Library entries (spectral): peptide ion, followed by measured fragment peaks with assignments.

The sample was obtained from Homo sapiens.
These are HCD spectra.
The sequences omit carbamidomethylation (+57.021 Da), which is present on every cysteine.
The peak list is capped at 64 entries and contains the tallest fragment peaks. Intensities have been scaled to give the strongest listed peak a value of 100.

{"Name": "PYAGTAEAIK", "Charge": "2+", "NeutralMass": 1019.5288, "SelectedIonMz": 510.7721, "peaks": [[111.0442, 4], [120.0810, 5], [129.0549, 5], [129.1023, 8, "y1-H2O"], [130.0863, 7, "y1-NH3"], [136.0756, 14, "imm. Y"], [147.0654, 2], [147.1127, 11, "y1"], [169.0966, 1], [207.1122, 3], [212.1017, 1], [233.1282, 92, "a2"], [249.1227, 3], [260.1963, 5, "y2"], [261.1231, 35, "b2"], [272.1232, 3, "int. AEA"], [283.1386, 2], [331.2331, 10, "y3"], [332.1600, 10, "b3"], [373.1696, 1, "int. TAEA"], [389.1818, 1, "b4"], [412.1812, 5], [430.1908, 6], [456.2030, 2], [460.2763, 5, "y4"], [473.2324, 2], [483.2201, 9], [501.2293, 10], [501.7666, 1, "p-H2O^2"], [525.2650, 2], [531.3134, 4, "y5"], [543.2684, 3], [561.2567, 2], [586.3210, 2], [596.3018, 4], [614.3109, 5], [628.2717, 2], [632.3635, 5, "y6"], [640.2610, 1], [646.2861, 3], [652.3126, 2], [664.2904, 3], [671.3746, 2, "y7-H2O"], [672.2971, 2, "b7-H2O"], [689.3815, 30, "y7"], [690.2883, 2], [690.4025, 8], [742.4102, 2, "y8-H2O"], [743.3342, 3, "b8-H2O"], [753.3466, 5], [759.3627, 1], [760.4186, 100, "y8"], [761.4316, 25], [762.4447, 5], [767.3382, 3], [777.3694, 2], [923.4824, 55, "y9"]]}
Confidence: 99%

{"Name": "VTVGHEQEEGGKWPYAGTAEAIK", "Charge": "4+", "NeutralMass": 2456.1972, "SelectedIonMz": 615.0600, "peaks": [[110.0715, 8, "imm. H"], [128.1070, 25], [129.1022, 49, "y1-H2O"], [130.0863, 13, "y1-NH3"], [136.0756, 12, "imm. Y"], [147.1126, 25, "y1"], [159.0915, 29, "imm. W"], [171.1489, 44], [173.1283, 53, "a2"], [183.1126, 9, "b2-H2O"], [186.1235, 10, "int. GK"], [199.1438, 19], [201.1231, 38, "b2"], [233.1279, 13, "int. PY-CO"], [260.1968, 10, "y2"], [261.1230, 9, "int. PY"], [294.1556, 11, "int. VGH"], [314.1707, 23, "int. EAI"], [331.2338, 9, "y3"], [428.2935, 8], [429.2237, 8, "int. GGKW"], [457.2890, 10], [460.2763, 8, "y4"], [510.7708, 32, "y10^2"], [514.8030, 18], [531.3130, 14, "y5"], [564.3372, 14], [603.8109, 15, "y11^2"], [605.2869, 10], [619.2811, 14], [669.4419, 14], [669.8056, 15], [670.4407, 27], [671.4531, 21], [680.3022, 8], [689.3828, 43, "y7"], [690.3993, 11], [701.3356, 8], [717.3342, 10], [720.0094, 11, "y20^3"], [724.8782, 8, "y14^2"], [753.0317, 17, "y21^3"], [760.4177, 47, "y8"], [781.0417, 11], [781.3551, 11], [786.7175, 12, "y22^3"], [787.0485, 25, "y22^3+i"], [799.4811, 12], [800.4885, 23], [809.3384, 7], [874.4307, 7], [912.5675, 8], [913.5738, 15], [923.4988, 17], [952.4154, 7], [982.4607, 8], [1020.5352, 100, "y10"], [1027.5997, 17], [1028.5985, 63], [1051.4774, 13], [1080.6531, 12], [1081.6407, 11], [1152.5254, 9], [1206.6207, 13, "y11"]]}
Confidence: 90%